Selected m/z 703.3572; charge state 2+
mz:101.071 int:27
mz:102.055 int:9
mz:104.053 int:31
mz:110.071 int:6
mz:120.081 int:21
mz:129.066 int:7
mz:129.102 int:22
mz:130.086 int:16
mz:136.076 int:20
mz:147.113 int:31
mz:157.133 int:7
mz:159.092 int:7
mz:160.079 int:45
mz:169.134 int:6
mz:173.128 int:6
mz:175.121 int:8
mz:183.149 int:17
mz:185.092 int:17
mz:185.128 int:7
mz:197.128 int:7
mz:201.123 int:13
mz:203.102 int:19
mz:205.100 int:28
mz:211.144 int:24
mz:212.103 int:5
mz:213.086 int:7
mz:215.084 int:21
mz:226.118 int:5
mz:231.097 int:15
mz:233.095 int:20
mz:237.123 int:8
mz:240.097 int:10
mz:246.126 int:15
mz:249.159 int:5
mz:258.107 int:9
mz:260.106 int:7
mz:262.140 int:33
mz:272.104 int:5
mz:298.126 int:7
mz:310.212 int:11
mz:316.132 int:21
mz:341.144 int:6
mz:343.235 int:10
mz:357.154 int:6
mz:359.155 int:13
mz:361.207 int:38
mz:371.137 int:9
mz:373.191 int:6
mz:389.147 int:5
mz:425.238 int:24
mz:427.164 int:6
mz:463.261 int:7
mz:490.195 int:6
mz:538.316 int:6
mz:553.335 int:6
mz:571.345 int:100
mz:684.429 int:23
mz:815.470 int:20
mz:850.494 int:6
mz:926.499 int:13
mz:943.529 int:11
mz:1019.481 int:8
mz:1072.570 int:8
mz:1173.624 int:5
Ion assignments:
ion	m/z
y5	571.345
y3	361.207
y2	262.140
y1	147.113
imm. M	104.053
a2	205.100
imm. Q	101.071
internal-LP	211.144
internal-PIVD	425.238
y6	684.429
y1-H2O	129.102
b2-H2O	215.084
b3-H2O	316.132
y7	815.470
b2	233.095
internal-TT	203.102
internal-LP-CO	183.149
internal-TT-H2O	185.092
y1-NH3	130.086
internal-TE	231.097
y8-NH3	926.499
internal-TEQ	359.155
internal-PIV	310.212
y8	943.529
internal-EQ-H2O	240.097
imm. E	102.055
internal-EQ	258.107
internal-EQM-H2O	371.137
y9	1072.570
internal-QM	260.106
internal-TE-H2O	213.086
y8-H2O++	463.261
internal-TEQ-H2O	341.144
internal-TEQM	490.195
internal-QML	373.191
y5-H2O	553.335
internal-EQM	389.147
y10	1173.624
Best candidate: MTTEQMLPIVDK [confident, 99%]
Calculated monoisotopic mass: 1404.6993 Da
Matched intensity: 74%
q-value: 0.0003
Order not shown by the fragments: M1-T2, P8-I9

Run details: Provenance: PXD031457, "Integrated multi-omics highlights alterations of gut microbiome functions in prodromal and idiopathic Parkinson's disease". Sample details: organism: human gut metagenome; material: feces. The digest was prepared with trypsin. Data were collected on Q Exactive HF.